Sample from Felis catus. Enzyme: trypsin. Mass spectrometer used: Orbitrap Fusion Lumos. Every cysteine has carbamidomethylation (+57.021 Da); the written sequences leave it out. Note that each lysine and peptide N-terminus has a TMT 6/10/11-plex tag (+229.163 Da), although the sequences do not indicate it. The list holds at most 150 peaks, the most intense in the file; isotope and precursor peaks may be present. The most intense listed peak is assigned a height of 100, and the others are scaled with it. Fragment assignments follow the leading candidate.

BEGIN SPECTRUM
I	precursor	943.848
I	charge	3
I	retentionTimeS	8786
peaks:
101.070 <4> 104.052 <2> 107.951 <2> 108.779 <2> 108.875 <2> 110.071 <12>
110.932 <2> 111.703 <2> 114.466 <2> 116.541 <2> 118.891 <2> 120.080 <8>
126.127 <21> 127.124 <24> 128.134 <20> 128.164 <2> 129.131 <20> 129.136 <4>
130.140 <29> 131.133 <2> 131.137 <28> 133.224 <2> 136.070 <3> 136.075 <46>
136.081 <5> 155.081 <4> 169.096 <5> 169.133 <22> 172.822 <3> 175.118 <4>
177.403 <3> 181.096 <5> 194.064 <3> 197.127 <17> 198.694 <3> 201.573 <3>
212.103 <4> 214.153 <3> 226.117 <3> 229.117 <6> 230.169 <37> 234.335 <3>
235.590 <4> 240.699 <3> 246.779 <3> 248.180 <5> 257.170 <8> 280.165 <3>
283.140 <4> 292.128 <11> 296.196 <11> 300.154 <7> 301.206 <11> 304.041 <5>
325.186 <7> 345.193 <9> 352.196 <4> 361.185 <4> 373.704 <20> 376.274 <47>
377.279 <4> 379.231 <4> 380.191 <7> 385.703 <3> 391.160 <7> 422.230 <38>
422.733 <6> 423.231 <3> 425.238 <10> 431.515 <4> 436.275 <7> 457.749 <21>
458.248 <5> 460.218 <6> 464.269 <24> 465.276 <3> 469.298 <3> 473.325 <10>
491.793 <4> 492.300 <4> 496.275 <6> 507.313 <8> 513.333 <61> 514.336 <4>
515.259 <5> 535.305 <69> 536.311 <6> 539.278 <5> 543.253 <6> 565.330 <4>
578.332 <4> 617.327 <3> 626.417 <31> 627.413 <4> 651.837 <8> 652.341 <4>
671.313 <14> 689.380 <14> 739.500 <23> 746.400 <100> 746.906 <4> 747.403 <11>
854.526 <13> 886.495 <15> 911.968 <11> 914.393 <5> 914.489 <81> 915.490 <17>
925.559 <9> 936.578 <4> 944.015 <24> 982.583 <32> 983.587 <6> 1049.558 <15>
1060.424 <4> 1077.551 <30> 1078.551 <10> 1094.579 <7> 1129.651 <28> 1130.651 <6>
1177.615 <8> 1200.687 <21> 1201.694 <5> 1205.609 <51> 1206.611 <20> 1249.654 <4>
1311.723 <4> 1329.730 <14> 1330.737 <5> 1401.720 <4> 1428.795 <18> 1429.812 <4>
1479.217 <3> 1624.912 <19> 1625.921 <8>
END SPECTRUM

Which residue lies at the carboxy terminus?
Residue: lysine (K).

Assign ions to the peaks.
376.274 → y1 +K
513.333 → y2 +H
257.170 → y2^2+
626.417 → y3 +L
739.500 → y4 +I
854.526 → y5 +D
925.559 → y6 +A
982.583 → y7 +G
491.793 → y7^2+
1129.651 → y8 +F
565.330 → y8^2+
1200.687 → y9 +A
1329.730 → y10 +E
1428.795 → y11 +V
1624.912 → y13 +PV
301.206 → b1 +A
464.269 → b2 +Y
535.305 → b3 +A
689.380 → b5 +PG
746.400 → b6 +G
914.489 → b8 +PA
1077.551 → b9 +Y
1205.609 → b10 +Q
1401.720 → b12 +PV
1311.723 → y10-H2O
436.275 → a2
507.313 → a3
886.495 → a8
1049.558 → a9
1177.615 → a10
155.081 → internal-PG
169.096 → internal-AP
169.133 → internal-PV-CO
197.127 → internal-PV
212.103 → internal-PGG
226.117 → internal-QP
229.117 → internal-VE
283.140 → internal-APGG
292.128 → internal-YQ
296.196 → internal-PVV
300.154 → internal-VEA
325.186 → internal-QPV
380.191 → internal-PGGPA
391.160 → internal-FGAD
425.238 → internal-PVVE
460.218 → internal-PAYQ
496.275 → internal-PVVEA
543.253 → internal-PGGPAY
101.070 → immonium Q
110.071 → immonium H
120.080 → immonium F
136.075 → immonium Y
230.169 → whole tag
126.127 → reporter
127.124 → reporter
128.134 → reporter
129.131 → reporter
129.136 → reporter
130.140 → reporter
131.133 → reporter
131.137 → reporter
377.279 → y1 iso1
465.276 → b2 iso1
492.300 → y7^2+ iso1
514.336 → y2 iso1
536.311 → b3 iso1
747.403 → b6 iso1
915.490 → b8 iso1
983.587 → y7 iso1
1078.551 → b9 iso1
1130.651 → y8 iso1
1201.694 → y9 iso1
1206.611 → b10 iso1
1330.737 → y10 iso1
1625.921 → y13 iso1

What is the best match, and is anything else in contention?
1. AYAPGGPAYQPVVEAFGADILHK | 99%